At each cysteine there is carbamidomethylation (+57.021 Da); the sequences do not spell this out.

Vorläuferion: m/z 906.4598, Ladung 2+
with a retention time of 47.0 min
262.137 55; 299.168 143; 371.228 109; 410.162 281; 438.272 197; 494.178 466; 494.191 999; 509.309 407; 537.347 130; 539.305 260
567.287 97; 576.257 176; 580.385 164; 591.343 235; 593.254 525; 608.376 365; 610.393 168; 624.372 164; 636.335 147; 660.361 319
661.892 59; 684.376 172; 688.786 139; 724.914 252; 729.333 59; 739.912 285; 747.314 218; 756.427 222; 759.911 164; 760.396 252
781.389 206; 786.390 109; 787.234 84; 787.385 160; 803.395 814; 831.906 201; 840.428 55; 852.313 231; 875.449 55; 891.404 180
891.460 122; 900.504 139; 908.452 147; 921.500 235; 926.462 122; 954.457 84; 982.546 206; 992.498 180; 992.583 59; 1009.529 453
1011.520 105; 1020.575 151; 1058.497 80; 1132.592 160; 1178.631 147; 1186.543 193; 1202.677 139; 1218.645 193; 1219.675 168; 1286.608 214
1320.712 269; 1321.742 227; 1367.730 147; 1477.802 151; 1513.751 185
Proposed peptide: QAVPLVQSDAPLVGTGME (fairly high)
Theoretical neutral mass: 1810.9135 Da | Precursor error: -4.7 ppm | Cleavages seen: 6 of 17 | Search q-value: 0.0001 | From protein: DNA-directed RNA polymerase subunit beta (rpoB, B8GZW7) | Protein's organism: Caulobacter vibrioides | Cleavage: one end was not made by the enzyme
Labelled peaks: 299.168 -> b3; 371.228 -> internal-LVGT; 438.272 -> internal-PLVQ; 494.191 -> y5; 509.309 -> b5; 591.343 -> b6-NH3; 593.254 -> y6; 608.376 -> b6; 803.395 -> y8; 992.498 -> b10-NH3; 1009.529 -> b10; 1186.543 -> y12-H2O; 1219.675 -> b12; 1513.751 -> y15

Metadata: The analysed material came from Caulobacter vibrioides NA1000. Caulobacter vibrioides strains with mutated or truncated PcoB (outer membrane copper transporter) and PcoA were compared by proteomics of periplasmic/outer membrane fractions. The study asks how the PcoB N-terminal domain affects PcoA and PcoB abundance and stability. Recorded for this sample: strain: NA1000; medium: PYE. For digestion, trypsin was used. Instrument for these spectra: timsTOF Pro.